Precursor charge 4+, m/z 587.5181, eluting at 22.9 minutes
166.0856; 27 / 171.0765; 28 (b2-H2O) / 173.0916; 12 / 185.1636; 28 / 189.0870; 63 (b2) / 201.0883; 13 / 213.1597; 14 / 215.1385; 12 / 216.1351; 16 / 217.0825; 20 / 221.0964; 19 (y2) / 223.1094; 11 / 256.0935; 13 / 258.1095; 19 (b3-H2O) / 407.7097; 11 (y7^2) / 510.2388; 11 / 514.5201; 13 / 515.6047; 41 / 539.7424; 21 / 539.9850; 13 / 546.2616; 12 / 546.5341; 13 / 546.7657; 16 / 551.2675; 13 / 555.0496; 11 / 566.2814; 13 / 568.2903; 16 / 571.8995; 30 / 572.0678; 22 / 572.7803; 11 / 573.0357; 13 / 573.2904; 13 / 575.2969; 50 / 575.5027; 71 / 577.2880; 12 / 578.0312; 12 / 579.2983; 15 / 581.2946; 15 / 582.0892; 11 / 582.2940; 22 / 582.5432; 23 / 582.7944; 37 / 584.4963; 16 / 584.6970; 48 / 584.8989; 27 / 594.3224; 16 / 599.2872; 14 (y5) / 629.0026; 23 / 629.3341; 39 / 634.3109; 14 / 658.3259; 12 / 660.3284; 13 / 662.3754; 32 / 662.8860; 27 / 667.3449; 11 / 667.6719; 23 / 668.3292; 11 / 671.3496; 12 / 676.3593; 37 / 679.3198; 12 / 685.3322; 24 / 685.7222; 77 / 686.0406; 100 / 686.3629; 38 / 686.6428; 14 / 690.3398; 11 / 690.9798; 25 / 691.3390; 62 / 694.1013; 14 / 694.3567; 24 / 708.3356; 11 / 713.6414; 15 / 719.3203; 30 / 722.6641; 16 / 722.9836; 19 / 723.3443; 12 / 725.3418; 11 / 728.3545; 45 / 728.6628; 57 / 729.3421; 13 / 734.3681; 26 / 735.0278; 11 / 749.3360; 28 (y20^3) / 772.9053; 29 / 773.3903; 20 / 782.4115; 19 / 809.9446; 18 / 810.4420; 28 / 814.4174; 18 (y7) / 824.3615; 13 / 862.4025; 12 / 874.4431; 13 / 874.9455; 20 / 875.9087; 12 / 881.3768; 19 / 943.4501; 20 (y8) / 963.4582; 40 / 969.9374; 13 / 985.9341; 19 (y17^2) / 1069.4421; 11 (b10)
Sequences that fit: {"TSSTSYNRGDSTFESKSYKMA": 0.90}
Mods: none; Calculated mass: 2346.0434 Da; Matched intensity: 11%; Cleavages seen: 8 of 20; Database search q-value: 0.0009; From protein: Fibrinogen alpha chain (FGA, P02671); Residues: 584-604; Protein's organism: Homo sapiens; Precursor neutral mass: 2346.043 Da

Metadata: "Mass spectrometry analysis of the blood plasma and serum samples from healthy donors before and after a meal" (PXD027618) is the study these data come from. Taxonomy: Homo sapiens. Experimental condition: material: blood serum; clinical group: healthy; extract: endogenous peptides (below 10 kDa ultrafiltrate, C18 desalted). Measurement was carried out with no protease digestion. The mass spectrometer was Q Exactive HF.